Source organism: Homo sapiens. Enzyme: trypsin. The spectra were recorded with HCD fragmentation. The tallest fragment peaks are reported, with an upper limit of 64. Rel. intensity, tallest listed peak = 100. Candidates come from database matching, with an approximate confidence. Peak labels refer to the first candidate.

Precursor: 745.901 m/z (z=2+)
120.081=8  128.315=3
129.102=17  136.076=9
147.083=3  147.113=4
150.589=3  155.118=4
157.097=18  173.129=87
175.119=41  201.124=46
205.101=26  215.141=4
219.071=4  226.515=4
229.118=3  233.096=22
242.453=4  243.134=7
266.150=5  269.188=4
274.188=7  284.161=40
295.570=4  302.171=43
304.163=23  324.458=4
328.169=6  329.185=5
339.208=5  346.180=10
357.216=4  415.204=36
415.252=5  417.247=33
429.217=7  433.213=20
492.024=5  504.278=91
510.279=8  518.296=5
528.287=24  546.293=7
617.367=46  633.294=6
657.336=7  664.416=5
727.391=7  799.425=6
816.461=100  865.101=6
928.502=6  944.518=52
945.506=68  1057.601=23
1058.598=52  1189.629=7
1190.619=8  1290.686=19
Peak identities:
  175.119 y1+ +R
  304.163 y2+ +E
  417.247 y3+ +L
  504.278 y4+ +S
  617.367 y5+ +L
  816.461 y7+ +AQ
  945.506 y8+ +Q[Deamidated]
  1058.598 y9+ +L
  1189.629 y10+ +M
  1290.686 y11+ +T
  201.124 b2+ +TV
  302.171 b3+ +T
  433.213 b4+ +M
  546.293 b5+ +L
  799.425 y7-NH3+
  284.161 b3-H2O+
  415.204 b4-H2O+
  528.287 b5-H2O+
  657.336 b6-H2O+
  173.129 a2+
  205.101 internal TM-CO
  215.141 internal LQ[Deamidated]-CO
  233.096 internal TM
  243.134 internal LQ[Deamidated]
  328.169 internal TML-H2O
  329.185 internal QLS
  346.180 internal TML
Assignment: TVTMLQ[Deamidated]AQLSLER
Match probability: 0.99
Modified residues: deamidation on Q6; Formula: C63H111N17O22S; Matched intensity: 77%; Taxon: Homo sapiens; Stretches of unproven order: T1-V2, A7-Q8